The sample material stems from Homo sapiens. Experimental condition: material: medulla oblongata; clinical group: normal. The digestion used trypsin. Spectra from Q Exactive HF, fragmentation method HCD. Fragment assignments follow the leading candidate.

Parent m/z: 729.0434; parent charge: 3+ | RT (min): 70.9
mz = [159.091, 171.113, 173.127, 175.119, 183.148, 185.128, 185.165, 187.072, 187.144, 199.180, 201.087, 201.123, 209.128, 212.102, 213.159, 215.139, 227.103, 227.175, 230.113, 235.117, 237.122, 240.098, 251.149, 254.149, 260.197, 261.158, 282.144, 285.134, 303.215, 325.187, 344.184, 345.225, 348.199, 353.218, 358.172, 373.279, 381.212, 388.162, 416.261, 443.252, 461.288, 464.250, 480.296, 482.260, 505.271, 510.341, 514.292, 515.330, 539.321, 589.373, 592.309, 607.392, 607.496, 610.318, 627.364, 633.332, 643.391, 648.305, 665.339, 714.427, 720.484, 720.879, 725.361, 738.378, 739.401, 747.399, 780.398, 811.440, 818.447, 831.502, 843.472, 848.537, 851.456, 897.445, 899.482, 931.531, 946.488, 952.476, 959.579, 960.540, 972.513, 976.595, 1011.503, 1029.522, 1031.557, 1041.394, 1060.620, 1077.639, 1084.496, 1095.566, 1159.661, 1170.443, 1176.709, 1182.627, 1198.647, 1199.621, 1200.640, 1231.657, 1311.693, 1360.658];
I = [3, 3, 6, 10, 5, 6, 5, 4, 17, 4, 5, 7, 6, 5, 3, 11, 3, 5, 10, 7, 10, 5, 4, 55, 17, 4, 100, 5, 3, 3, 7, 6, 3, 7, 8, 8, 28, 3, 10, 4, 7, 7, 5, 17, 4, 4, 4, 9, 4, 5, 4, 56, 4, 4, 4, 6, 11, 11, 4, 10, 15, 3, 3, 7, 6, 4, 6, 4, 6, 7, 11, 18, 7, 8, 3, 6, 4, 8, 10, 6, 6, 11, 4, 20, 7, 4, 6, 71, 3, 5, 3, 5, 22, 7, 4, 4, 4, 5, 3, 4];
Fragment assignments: y1 = 175.119; a2 = 187.144; b2 = 215.139; b3 = 344.184; y3 = 345.225; y4 = 416.261; b4 = 443.252; b5 = 514.292; y5 = 515.330; b6 = 627.364; y6 = 643.391; y7 = 714.427; y8 = 843.472; y9 = 972.513; y10 = 1029.522; y12-NH3 = 1182.627; y12 = 1199.621
Rank 1: TLEVALAQC(cam)GLGEEAQVAAVR (90%)
PTMs: carbamidomethylation on C9
Matched intensity: 16%
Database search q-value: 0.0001
Protein: Carnosine synthase 1 (CARNS1, A5YM72)
Position in protein: 269-289
Taxon: Homo sapiens
Residues whose order the peaks leave open: T1-L2, A7-C9, G10-L11, A19-V20